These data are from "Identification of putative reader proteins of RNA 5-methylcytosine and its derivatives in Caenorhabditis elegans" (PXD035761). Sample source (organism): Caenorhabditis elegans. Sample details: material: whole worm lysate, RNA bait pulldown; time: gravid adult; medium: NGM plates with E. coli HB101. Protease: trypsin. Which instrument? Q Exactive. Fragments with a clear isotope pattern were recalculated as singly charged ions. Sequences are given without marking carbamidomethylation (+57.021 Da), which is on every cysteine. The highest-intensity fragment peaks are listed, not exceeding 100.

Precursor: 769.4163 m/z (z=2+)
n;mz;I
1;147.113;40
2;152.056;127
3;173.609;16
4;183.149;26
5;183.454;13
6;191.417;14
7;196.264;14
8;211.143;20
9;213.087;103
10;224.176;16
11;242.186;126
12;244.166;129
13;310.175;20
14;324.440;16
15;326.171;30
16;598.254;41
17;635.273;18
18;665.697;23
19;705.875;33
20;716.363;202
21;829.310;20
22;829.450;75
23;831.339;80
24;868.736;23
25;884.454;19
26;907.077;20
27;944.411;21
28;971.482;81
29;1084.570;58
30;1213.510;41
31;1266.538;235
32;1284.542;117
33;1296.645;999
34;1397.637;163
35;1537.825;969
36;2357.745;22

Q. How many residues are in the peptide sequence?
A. 13 amino acid residues.

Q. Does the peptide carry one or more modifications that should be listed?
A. None to report.

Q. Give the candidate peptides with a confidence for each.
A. {"KLPDISDLQAFYK": "secure"}

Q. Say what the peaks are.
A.
1296.645,y11
1537.825,precursor
242.186,b2
971.482,y8
1084.570,y9
147.113,y1
326.171,int(LPD)
310.175,y2
884.454,y7
224.176,b2-H2O

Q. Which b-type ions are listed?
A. b2.

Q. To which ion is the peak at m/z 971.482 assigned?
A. Ion y8 is the peak at m/z 971.482: the last 8 residues (SDLQAFYK), charge 1+.

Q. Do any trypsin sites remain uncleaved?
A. 1, after K1.

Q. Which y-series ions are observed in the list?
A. y1, y2, y7, y8, y9 and y11.